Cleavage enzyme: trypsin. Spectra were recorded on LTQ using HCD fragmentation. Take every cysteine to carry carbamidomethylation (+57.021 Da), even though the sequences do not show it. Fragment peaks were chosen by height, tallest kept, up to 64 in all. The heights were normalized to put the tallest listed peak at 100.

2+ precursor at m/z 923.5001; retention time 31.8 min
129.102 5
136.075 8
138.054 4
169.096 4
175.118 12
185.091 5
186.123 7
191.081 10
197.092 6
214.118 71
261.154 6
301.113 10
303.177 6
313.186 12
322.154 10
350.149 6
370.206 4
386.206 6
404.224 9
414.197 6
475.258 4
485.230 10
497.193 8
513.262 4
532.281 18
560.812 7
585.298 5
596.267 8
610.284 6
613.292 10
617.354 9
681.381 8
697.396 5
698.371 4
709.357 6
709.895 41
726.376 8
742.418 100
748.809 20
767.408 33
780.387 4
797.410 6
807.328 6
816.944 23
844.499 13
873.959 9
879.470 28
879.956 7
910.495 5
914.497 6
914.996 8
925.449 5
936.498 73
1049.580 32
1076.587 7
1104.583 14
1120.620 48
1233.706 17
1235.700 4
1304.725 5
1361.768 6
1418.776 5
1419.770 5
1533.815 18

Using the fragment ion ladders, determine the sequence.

In neutral form, the 2+ precursor at m/z 923.5001 has a mass of 1844.986 Da.

y fragments, read from the C-terminus, starting with one water and one proton (19.018):
y1 175.118: +156.100 = R
y(n) 303.177: +128.059 = a mass that would fit Q, or A + G
y(n) 404.224: +101.047 = T
y(n) 475.258: +71.034 = A
y(n) 532.281: +57.023 = G
y(n) 742.418: +210.137 = a mass that would fit L/I + P
y(n) 879.470: +137.052 = H
y(n) 936.498: +57.028 = G
y(n) 1049.580: +113.082 = L/I
y(n) 1120.620: +71.040 = A
y(n) 1233.706: +113.086 = L/I
y(n) 1304.725: +71.019 = A
y(n) 1418.776: +114.051 = possibly N, or G + G
y(n) 1533.815: +115.039 = possibly D
From the last y ion up to MH+: 312.18 = an unread stretch

b ions: N-terminus first, starting mass one proton (1.007):
b2 214.118: +213.111 = a mass that would fit G + R, or N + V
b3 313.186: +99.068 = V
b5 485.230: +172.044 = a mass that would fit D + G
b(n) 613.292: +128.062 = a mass that would fit Q, or A + G
b(n) 726.376: +113.084 = L/I
b(n) 797.410: +71.034 = A
b(n) 910.495: +113.085 = L/I
b(n) 1104.583: +194.088 = a mass that would fit G + H, or P + P

Given the precursor mass, the b ion at 485.230 and the y ion at 1418.776 break bonds that are 57.01 apart: G
Given the precursor mass, the b ion at 485.230 and the y ion at 1304.725 break bonds that are 57.05 apart: G

Combined: <gap 213.111>V<gap 115.039>GGALALGH<gap 210.137>GAT<gap 128.059>R. These steps give only the mass of each gap. Mass does not tell L from I, so L stands for either.

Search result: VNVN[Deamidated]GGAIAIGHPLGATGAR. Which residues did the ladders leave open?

Gap 213.111 -> VN (213.111)
Gap 115.039 -> N[Deamidated] (115.027)
Gap 210.137 -> PL (210.137)
Gap 128.059 -> GA (128.059)
The whole peptide comes to 1844.986 Da, against 1844.986 measured.

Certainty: 99%
Fragment matches:
y1: 175.118
a2: 186.123
b2-NH3: 197.092
b2: 214.118
internal-N[Deamidated]GGA: 301.113
y3: 303.177
b3: 313.186
y4: 404.224
y5: 475.258
b5: 485.230
y6: 532.281
y12 2+: 560.812
a7: 585.298
b7-NH3: 596.267
b7: 613.292
y13 2+: 617.354
y15 2+: 681.381
b8-NH3: 709.357
y16 2+: 709.895
b8: 726.376
y8: 742.418
y17 2+: 767.408
b9-NH3: 780.387
b9: 797.410
y18 2+: 816.944
y19 2+: 873.959
y9: 879.470
b10: 910.495
precursor-H2O 2+: 914.497
precursor-H2O 2+ M+1: 914.996
y10: 936.498
y11: 1049.580
a12: 1076.587
b12: 1104.583
y12: 1120.620
y13: 1233.706
y14: 1304.725
y15: 1361.768
y16: 1418.776
y16 M+1: 1419.770
y17: 1533.815